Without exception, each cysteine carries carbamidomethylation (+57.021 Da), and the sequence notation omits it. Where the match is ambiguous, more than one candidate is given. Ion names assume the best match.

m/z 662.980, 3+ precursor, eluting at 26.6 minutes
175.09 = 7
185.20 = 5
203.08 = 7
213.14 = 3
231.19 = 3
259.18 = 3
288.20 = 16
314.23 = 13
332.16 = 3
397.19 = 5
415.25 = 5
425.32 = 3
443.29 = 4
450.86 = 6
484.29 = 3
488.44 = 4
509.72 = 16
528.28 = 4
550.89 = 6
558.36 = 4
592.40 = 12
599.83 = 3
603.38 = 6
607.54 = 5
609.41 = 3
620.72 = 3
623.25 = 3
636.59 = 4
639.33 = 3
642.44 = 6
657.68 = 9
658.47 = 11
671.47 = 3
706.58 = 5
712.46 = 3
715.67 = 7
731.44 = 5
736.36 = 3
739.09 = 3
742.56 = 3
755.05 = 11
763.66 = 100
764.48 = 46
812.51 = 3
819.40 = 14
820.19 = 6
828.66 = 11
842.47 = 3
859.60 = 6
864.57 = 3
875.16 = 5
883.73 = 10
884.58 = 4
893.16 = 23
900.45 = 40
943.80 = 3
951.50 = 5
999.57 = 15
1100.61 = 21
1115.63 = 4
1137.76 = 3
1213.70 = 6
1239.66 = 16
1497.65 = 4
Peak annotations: {"288.20": "y2", "900.45": "y8", "450.86": "y8^2+", "999.57": "y9", "1100.61": "y10", "550.89": "y10^2+", "1213.70": "y11", "607.54": "y11^2+", "715.67": "y13^2+", "509.72": "y14^3+", "828.66": "y15^2+", "893.16": "y16^2+", "943.80": "y17^2+", "203.08": "b2", "332.16": "b3", "558.36": "b5", "1497.65": "b14", "755.05": "y14-H2O^2+", "819.40": "y15-H2O^2+", "185.20": "b2-H2O", "314.23": "b3-H2O", "443.29": "b4-H2O", "763.66": "y14^2+ or y7"}
Call: TTEEPDTLTVHGSESDLR 99%
Modified residues: none
Chemical formula: C81H131N23O35
Theoretical neutral mass: 1985.9178 Da
Residues whose order the peaks leave open: D6-T7, H11-E14, S15-D16, L17-R18

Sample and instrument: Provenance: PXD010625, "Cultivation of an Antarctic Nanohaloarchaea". The sample: run type: fraction series; organism: Candidatus Nanohaloarchaeum antarcticus with Halorubrum lacusprofundi (enrichment co-culture); material: cells (whole cell protein extract); extract: SDS-PAGE gel slice, in-gel trypsin digest; fraction: gel slice 52-95 kDa. The sample was digested using trypsin. Instrument | Orbitrap Fusion Lumos. Fragment m/z values are accurate only to about 0.5.